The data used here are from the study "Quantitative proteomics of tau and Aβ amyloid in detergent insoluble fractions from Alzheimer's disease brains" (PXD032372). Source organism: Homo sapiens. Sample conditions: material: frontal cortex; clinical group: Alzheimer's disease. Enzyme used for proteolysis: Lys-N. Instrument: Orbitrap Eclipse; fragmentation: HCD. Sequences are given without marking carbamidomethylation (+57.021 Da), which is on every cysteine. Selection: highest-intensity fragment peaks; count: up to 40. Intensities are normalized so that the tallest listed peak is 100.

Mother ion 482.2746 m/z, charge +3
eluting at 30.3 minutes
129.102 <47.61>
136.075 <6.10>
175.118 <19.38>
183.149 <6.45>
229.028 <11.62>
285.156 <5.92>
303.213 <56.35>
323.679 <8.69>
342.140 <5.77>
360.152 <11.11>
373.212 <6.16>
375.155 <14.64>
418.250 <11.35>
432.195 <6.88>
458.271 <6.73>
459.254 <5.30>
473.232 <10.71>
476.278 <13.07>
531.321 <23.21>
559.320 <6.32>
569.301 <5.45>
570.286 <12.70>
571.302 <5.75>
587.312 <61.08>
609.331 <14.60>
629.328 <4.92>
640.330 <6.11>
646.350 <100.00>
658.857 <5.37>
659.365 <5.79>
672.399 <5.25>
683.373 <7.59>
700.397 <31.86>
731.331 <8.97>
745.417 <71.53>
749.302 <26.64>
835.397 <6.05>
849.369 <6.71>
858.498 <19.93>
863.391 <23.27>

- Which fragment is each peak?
  175.118: y(1)
285.156: b(6)-H2O++
303.213: y(2)
323.679: y(5)++
360.152: internal-SGSQ
373.212: y(6)++
459.254: b(5)
531.321: y(4)
559.320: a(6)
569.301: b(6)-H2O
570.286: b(6)-NH3
587.312: b(6)
609.331: y(11)++
629.328: y(5)-NH3
646.350: y(5)
658.857: y(12)++
659.365: y(12)++ isotope
672.399: a(7)
683.373: b(7)-NH3
700.397: b(7)
745.417: y(6)
858.498: y(7)

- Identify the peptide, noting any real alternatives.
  {"KVSGSQIVDIDKR": "99%"}

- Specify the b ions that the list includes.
  b5, b6 and b7.

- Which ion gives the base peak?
  What appears at m/z 646.350 is y(5), namely the last 5 residues (DIDKR), charge 1+.

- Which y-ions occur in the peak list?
  y1, y2, y4, y5, y6, y7, y11 and y12.

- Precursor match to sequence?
  The m/z should be 482.2755 in theory, so the error is -1.8 ppm.